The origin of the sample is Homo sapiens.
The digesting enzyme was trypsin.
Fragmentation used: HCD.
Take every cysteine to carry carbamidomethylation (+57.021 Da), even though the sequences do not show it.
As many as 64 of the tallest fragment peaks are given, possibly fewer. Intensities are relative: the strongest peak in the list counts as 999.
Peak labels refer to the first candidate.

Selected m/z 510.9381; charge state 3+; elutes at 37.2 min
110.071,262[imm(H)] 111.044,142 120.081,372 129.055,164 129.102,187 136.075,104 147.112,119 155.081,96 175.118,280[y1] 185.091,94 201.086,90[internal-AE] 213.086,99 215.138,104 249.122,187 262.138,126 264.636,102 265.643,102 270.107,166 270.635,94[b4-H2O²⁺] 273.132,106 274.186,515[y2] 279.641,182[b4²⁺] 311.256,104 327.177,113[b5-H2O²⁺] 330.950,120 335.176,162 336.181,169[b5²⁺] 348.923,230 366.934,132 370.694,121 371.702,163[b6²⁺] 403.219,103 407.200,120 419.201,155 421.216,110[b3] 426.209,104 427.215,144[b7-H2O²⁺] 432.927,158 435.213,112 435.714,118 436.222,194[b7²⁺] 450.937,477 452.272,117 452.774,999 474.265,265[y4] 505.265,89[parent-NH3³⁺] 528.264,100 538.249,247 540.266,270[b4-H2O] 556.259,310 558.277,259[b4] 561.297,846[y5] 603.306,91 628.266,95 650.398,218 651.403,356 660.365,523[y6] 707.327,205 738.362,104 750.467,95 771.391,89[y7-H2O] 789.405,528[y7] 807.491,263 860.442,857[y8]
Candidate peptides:
1) (+42.01)-HLQHLAEVSAEVR	99%
Mods: acetylation on the N-terminus
Molecular formula: C66H107N21O21
Calculated monoisotopic mass: 1529.7950 Da
Precursor error: -1.7 ppm
From protein: Outer kinetochore KNL1 complex subunit ZWINT (ZWINT, O95229)
Protein positions: 163-175
Observed mass: 1529.792 Da
Order not fixed by the main ion series: H1-Q3, A10-E11